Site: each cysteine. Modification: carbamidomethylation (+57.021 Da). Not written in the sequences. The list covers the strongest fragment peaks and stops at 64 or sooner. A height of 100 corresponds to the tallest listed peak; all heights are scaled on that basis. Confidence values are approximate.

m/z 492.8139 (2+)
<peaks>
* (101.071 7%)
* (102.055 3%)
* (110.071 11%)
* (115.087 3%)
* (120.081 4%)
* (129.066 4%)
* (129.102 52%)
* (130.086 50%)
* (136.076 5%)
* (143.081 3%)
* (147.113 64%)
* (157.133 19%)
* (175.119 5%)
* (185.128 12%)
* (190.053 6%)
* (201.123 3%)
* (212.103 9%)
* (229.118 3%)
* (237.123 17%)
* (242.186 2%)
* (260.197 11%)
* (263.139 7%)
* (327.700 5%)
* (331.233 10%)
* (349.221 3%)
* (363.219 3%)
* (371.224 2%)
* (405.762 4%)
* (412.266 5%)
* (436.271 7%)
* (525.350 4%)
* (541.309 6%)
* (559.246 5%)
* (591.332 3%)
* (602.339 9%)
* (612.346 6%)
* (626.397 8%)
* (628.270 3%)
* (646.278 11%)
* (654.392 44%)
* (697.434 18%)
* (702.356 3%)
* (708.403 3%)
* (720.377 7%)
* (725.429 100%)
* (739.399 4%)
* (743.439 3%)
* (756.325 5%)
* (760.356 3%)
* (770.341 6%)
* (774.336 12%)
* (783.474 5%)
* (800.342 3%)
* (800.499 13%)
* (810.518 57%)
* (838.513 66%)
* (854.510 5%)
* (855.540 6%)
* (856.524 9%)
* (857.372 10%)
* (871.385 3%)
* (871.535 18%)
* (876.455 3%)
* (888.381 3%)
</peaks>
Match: LAARLEALK
Reliability: 99%
Runners-up: -
Monoisotopic mass: 983.6128 Da; Mass error: +0.5 ppm; Explained intensity: 73%; Source protein: Apolipoprotein A-I (APOA1, P02647); Location: 198-206; Measured neutral mass: 983.613 Da; Stretches of unproven order: A3-R4
Peak labels:
* 725.429 = b_7
* 838.513 = b_8
* 147.113 = y_1
* 810.518 = a_8
* 129.102 = y_1-H2O
* 130.086 = y_1-NH3
* 654.392 = b_6
* 157.133 = a_2
* 871.535 = y_8
* 697.434 = a_7
* 800.499 = y_7
* 185.128 = b_2
* 260.197 = y_2
* 331.233 = y_3
* 626.397 = a_6
* 436.271 = y_8(2+)
* 412.266 = b_4
* 783.474 = y_7-NH3
* 327.700 = b_6(2+)
* 854.510 = y_8-NH3
* 525.350 = b_5
* 363.219 = b_7(2+)
* 115.087 = internal AA-CO
* 143.081 = internal AA
* 102.055 = immonium E
* 708.403 = b_7-NH3
* 242.186 = y_2-H2O

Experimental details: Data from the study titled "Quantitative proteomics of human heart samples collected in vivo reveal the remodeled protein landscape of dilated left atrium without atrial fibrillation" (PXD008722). Taxon: Homo sapiens. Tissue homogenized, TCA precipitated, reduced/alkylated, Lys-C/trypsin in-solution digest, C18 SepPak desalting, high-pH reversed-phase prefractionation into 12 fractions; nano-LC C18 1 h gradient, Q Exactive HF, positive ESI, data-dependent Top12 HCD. Sample conditions: material: right atrium biopsy; clinical group: mitral valve regurgitation; fraction: 8. The digestion used trypsin. Fragmentation type: HCD.